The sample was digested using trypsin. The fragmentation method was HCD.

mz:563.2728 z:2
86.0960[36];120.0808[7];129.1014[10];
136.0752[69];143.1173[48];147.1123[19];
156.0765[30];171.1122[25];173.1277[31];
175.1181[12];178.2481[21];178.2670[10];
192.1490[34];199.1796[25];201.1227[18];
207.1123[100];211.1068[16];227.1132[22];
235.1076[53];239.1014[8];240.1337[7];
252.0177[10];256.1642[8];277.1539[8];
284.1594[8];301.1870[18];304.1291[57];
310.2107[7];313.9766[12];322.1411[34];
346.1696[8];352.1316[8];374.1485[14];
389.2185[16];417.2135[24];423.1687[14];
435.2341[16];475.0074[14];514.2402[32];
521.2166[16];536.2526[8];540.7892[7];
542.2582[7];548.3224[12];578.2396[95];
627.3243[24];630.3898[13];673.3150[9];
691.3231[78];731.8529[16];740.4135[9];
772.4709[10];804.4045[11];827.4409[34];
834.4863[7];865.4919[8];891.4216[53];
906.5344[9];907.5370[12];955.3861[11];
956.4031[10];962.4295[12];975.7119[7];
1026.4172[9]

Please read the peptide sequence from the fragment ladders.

The precursor has m/z 563.2728 and charge 2+, which gives a neutral mass of 1124.531 Da.

y fragments, read from the C-terminus, starting with one water and one proton (19.018):
y1 156.0765: +137.0587 = H
y2 227.1132: +71.0367 = A
y3 374.1485: +147.0353 = M(+15.99)
y4 521.2166: +147.0681 = F
y5 578.2396: +57.0230 = G
y6 691.3231: +113.0835 = L/I
y7 804.4045: +113.0814 = L/I
Delta mass, final y ion to intact peptide (MH+): 321.13 = a gap that this step does not resolve

Take a proton (1.007) as the start and read the b series from the N-terminus:
b2 235.1076: +234.1003 = a gap, perhaps A + Y, or F + S, or H + P
b3 322.1411: +87.0335 = S

Partial sequence: [gap 234.1003]SLLGFM(ox)AH. Each L may be isoleucine.

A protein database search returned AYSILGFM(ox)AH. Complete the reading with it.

AY weighs 234.100, for the gap of 234.1003.
Its calculated mass is 1124.532 Da, and the precursor gives 1124.531.

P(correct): 0.99
Annotated peaks:
y1: 156.0765
y2: 227.1132
y3: 374.1485
y4: 521.2166
y5: 578.2396
y6: 691.3231
y7: 804.4045
b2: 235.1076
b3: 322.1411
y5-CH4SO: 514.2402
y6-CH4SO: 627.3243
y8-CH4SO: 827.4409
b3-H2O: 304.1291
b4-H2O: 417.2135
a2: 207.1123
int(LG-CO): 143.1173
int(LG): 171.1122
int(SI-CO): 173.1277
int(SI): 201.1227
int(GFM(ox)): 352.1316
int(GFM(ox)A): 423.1687
L/I immonium: 86.0960
F immonium: 120.0808
Y immonium: 136.0752